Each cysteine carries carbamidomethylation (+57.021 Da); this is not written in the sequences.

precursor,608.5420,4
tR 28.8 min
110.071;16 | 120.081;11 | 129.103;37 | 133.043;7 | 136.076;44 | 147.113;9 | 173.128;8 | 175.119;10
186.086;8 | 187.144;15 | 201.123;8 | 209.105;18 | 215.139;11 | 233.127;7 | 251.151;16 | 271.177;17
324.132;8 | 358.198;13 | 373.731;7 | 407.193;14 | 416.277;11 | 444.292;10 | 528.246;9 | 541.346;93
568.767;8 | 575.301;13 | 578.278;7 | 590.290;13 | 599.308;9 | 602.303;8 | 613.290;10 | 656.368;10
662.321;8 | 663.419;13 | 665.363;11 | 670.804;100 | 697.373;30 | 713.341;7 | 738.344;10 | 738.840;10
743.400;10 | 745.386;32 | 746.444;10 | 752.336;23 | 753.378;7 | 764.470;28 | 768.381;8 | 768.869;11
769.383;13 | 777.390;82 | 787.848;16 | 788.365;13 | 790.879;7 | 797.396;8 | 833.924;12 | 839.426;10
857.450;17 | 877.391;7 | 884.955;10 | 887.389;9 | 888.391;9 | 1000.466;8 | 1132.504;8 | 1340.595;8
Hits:
1. AHDACSGRVTVADYANSDPAVVR, 99%
Molecular formula: C100H159N33O36S; Calculated mass: 2430.1346 Da; Mass error: +1.8 ppm; Explained intensity: 46%; Neutral mass: 2430.139 Da; Order not fixed by the main ion series: A1-H2, A4-T10, V11-A12, A20-V22
Assignments: imm(H) (110.071), imm(C(cam)) (133.043), imm(Y) (136.076), internal VT-CO (173.128), y1 (175.119), internal AN (186.086), internal VT (201.123), b2 (209.105), y5^2+ (271.177), b3 (324.132), y4 (444.292), b10^2+ (528.246), y5 (541.346), b11-H2O^2+ (568.767), b12^2+ (613.290), y6 (656.368), b13^2+ (670.804), y7 (743.400), b14^2+ (752.336), b15^2+ (787.848), y8-H2O (839.426), y8 (857.450), b17^2+ (888.391), b13 (1340.595)

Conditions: The experiment used HCD for fragmentation. The peptides are synthetic standards.